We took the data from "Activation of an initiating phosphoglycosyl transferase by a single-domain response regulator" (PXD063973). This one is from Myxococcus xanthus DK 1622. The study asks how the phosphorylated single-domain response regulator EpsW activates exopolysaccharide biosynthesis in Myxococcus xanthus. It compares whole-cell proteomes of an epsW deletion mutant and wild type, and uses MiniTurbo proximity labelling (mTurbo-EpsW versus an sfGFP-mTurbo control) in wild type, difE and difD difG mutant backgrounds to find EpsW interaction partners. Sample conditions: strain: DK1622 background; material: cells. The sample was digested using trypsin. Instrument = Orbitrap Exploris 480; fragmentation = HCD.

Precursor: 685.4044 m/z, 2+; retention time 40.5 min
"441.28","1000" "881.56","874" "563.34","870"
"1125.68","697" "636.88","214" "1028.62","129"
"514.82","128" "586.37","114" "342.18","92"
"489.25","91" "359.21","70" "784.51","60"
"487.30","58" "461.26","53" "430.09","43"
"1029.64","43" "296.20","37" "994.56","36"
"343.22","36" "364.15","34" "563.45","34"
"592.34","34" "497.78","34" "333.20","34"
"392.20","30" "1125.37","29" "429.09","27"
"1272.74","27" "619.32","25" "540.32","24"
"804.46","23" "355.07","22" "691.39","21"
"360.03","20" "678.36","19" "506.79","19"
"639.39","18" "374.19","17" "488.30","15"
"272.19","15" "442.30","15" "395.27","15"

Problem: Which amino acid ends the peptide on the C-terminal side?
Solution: Arginine, written R.

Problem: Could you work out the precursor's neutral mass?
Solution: Subtract 1.00728 from the m/z and multiply the result by 2: 1368.794 Da.

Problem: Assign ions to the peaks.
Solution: 359.21 = y3+ +PSR, 487.30 = y4+ +K, 586.37 = y5+ +V, 343.22 = y6++ +V, 784.51 = y7+ +V, 881.56 = y8+ +P, 441.28 = y8++, 1028.62 = y9+ +F, 514.82 = y9++, 1125.68 = y10+ +P, 563.34 = y10++, 1272.74 = y11+ +F, 636.88 = y11++, 342.18 = b3+ +PFP, 489.25 = b4+ +F, 296.20 = PVV internal, 540.32 = PFPVV internal

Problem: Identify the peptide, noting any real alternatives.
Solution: PFPFPVVVKPSR [0.99]

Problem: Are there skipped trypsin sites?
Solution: No missed sites.

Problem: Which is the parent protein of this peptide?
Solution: D-alanine--D-alanine ligase (ddl, Q1D0T3), residues 144 to 155.